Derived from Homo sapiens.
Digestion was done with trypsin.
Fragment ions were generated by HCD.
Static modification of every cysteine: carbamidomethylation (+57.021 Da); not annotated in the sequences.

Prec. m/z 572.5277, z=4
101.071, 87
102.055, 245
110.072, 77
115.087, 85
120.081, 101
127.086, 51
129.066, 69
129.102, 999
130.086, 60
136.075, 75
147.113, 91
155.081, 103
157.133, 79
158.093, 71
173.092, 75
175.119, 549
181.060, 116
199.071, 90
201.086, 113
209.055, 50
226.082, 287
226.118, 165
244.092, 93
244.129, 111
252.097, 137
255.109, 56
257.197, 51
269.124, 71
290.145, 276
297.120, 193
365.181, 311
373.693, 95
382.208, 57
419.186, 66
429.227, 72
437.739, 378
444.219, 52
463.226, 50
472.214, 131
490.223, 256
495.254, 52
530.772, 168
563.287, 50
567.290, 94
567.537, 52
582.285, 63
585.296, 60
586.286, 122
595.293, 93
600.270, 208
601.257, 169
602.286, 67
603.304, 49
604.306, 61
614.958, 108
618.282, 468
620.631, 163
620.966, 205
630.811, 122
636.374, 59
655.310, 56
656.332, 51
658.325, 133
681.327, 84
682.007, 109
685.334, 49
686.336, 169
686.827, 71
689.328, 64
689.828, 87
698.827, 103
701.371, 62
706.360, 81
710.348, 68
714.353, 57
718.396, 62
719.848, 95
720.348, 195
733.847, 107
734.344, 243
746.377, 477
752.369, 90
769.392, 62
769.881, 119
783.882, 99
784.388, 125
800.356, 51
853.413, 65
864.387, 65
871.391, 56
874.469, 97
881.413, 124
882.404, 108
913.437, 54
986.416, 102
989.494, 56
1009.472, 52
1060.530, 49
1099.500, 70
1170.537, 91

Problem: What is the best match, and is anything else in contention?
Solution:
  ENAIDRAEQAEADKKQAEDR (firm)

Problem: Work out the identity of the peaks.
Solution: 101.071 [immonium Q]; 102.055 [a1]; 158.093 [y1-NH3]; 173.092 [int AE-CO]; 175.119 [y1]; 201.086 [int AE]; 226.082 [b2-H2O]; 244.092 [b2]; 244.129 [int DK]; 257.197 [int KK]; 290.145 [y2]; 297.120 [b3-H2O]; 365.181 [y6-NH3^2]; 373.693 [y6^2]; 419.186 [y3]; 429.227 [y7-NH3^2]; 437.739 [y7^2]; 472.214 [y4-H2O]; 490.223 [y4]; 495.254 [y8^2]; 530.772 [y9^2]; 582.285 [y15^3]; 586.286 [y10-H2O^2]; 595.293 [y10^2]; 600.270 [y5-H2O]; 601.257 [y5-NH3]; 618.282 [y5]; 620.631 [y16^3]; 620.966 [y16^3+i]; 630.811 [y11^2]; 658.325 [y17^3]; 681.327 [b6-H2O]; 682.007 [y18^3]; 746.377 [y6]; 752.369 [b7-H2O]; 874.469 [y7]; 881.413 [b8-H2O]; 989.494 [y8]; 1009.472 [b9-H2O]; 1060.530 [y9]

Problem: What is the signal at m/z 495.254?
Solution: The peak at m/z 495.254 comes from y8^2, that is, the last 8 residues (DKKQAEDR), charge 2+.

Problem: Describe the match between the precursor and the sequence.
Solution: The calculated m/z comes out at 572.5282, for an error of -0.8 ppm.